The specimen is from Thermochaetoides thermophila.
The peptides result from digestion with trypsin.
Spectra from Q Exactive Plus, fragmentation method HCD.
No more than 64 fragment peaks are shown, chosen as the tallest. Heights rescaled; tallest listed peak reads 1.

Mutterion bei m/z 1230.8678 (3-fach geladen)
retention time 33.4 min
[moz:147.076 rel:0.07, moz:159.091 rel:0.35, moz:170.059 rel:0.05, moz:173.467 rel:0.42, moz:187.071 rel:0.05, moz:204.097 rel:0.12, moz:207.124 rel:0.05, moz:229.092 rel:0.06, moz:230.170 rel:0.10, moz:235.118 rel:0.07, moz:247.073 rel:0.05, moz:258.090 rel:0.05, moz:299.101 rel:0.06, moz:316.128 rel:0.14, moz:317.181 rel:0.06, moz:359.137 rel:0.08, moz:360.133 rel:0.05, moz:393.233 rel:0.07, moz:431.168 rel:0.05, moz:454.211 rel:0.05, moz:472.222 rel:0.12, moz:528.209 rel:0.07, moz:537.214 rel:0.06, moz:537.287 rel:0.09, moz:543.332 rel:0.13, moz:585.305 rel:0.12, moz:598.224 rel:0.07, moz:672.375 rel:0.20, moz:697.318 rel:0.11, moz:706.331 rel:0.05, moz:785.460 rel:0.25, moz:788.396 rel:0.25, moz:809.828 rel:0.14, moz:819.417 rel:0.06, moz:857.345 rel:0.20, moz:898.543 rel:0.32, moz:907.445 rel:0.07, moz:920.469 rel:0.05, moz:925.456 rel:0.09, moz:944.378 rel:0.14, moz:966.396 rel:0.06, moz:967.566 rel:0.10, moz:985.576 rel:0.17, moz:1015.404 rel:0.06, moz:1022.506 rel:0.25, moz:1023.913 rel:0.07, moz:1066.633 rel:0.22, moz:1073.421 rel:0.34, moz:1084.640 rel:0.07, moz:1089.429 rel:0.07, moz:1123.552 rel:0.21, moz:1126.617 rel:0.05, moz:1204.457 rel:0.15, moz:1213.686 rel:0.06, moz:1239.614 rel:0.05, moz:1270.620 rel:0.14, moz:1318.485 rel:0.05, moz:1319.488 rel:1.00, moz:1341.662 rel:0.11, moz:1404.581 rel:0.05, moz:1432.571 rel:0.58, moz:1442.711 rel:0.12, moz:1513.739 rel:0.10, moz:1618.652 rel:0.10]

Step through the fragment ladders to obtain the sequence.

From precursor m/z 1230.8678 and charge 3+, the neutral mass comes to 3689.582 Da.

y ladder, starting at 19.018 for water plus a proton, read from the C-terminus:
y1 147.076: +128.058 = Q
y2 204.097: +57.021 = G
y3 317.181: +113.084 = L/I
y? 788.396: +471.215 = a gap, not read here
y? 925.456: +137.060 = H
y? 1022.506: +97.050 = P
y? 1123.552: +101.046 = T
y? 1270.620: +147.068 = F
y? 1341.662: +71.042 = A
y? 1442.711: +101.049 = T
y? 1513.739: +71.028 = A
Final y -> MH+: 2176.85 = a gap, not read here

b ions, from the N-terminus, starting at a proton (1.007):
b1 393.233: +392.226 = Y with the terminal +229.16
b3 537.287: +144.054 = a gap that fits G + S (order open)
b4 697.318: +160.031 = C(+57.02)
b5 857.345: +160.027 = C(+57.02)
b6 944.378: +87.033 = S
b7 1073.421: +129.043 = E
b8 1204.457: +131.036 = M
b9 1319.488: +115.031 = D
b10 1432.571: +113.083 = L/I
b11 1618.652: +186.081 = W

Given the precursor mass, the b ion at 1618.652 and the y ion at 1513.739 break bonds that are 559.21 apart: a gap, not read here

That gives (tmt)-Y<144.054>C(cam)C(cam)SEMDLW<559.21>ATAFTPH<471.215>LGQ; these steps do not settle the rest. Read L as L or I.

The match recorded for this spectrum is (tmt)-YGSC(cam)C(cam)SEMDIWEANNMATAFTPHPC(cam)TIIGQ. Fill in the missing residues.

GS weighs 144.053, for the gap of 144.054.
EANNM weighs 559.206, for the gap of 559.21.
PC(cam)TI weighs 471.215, for the gap of 471.215.
Its calculated mass is 3689.592 Da, and the precursor gives 3689.582.

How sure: very high
Explained peaks:
m/z 147.076: y1
m/z 159.091: imm(W)
m/z 187.071: y2-NH3
m/z 204.097: y2
m/z 207.124: int PH-CO
m/z 229.092: int NN
m/z 230.170: cleaved tag
m/z 235.118: int PH
m/z 247.073: int MD
m/z 258.090: int PC(cam)
m/z 316.128: int WE
m/z 317.181: y3
m/z 359.137: int PC(cam)T
m/z 360.133: int NNM
m/z 393.233: b1
m/z 431.168: int ANNM
m/z 472.222: int PC(cam)TI
m/z 537.287: b3
m/z 585.305: int PC(cam)TII
m/z 697.318: b4
m/z 706.331: int PHPC(cam)TI
m/z 788.396: y7
m/z 857.345: b5
m/z 907.445: y8-H2O
m/z 925.456: y8
m/z 944.378: b6
m/z 1022.506: y9
m/z 1073.421: b7
m/z 1123.552: y10
m/z 1204.457: b8
m/z 1270.620: y11
m/z 1319.488: b9
m/z 1341.662: y12
m/z 1404.581: a10
m/z 1432.571: b10
m/z 1442.711: y13
m/z 1513.739: y14
m/z 1618.652: b11